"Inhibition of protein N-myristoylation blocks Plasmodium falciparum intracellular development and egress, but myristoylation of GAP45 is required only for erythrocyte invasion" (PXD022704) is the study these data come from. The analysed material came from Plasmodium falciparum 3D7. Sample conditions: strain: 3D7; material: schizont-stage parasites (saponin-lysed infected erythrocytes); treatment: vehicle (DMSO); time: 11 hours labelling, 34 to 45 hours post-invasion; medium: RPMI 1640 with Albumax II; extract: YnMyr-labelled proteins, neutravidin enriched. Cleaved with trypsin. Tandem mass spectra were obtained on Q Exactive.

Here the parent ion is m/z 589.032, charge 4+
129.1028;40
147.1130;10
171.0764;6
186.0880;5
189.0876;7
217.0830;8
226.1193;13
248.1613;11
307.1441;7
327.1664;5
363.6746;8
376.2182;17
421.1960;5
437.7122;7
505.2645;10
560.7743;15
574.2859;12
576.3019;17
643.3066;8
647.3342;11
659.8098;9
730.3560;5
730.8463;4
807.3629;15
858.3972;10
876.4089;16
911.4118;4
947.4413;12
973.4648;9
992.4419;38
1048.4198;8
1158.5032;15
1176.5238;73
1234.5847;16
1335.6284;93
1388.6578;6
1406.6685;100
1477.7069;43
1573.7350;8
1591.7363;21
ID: TDKTGASTNAATNKGQC[+57.0215]AAEGATK - secure, 99%
Modified residues: carbamidomethylation on C17
Backbone bonds with an ion: 16 of 23
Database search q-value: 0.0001
Protein: Knob-associated histidine-rich protein (PF3D7_0202000, Q9TY99)
Taxon: Plasmodium falciparum
Measured neutral mass: 2352.099 Da
Order not shown by the fragments: T1-D2, K3-A6, S7-T8, G15-Q16, G21-A22
Labelled peaks: 129.1028 is y1-H2O, 147.1130 is y1, 186.0880 is internal NA, 189.0876 is a2, 217.0830 is b2, 248.1613 is y2, 327.1664 is b3-H2O, 376.2182 is y4, 505.2645 is y5, 560.7743 is y11++, 574.2859 is b6, 576.3019 is y6, 643.3066 is b7-H2O, 647.3342 is y7, 659.8098 is y13-NH3++, 730.3560 is y15-H2O++, 730.8463 is y15-NH3++, 807.3629 is y8, 858.3972 is b9-H2O, 876.4089 is b9, 947.4413 is b10, 992.4419 is y10, 1234.5847 is y12, 1335.6284 is y13, 1388.6578 is y14-H2O, 1406.6685 is y14, 1477.7069 is y15, 1573.7350 is y16-H2O, 1591.7363 is y16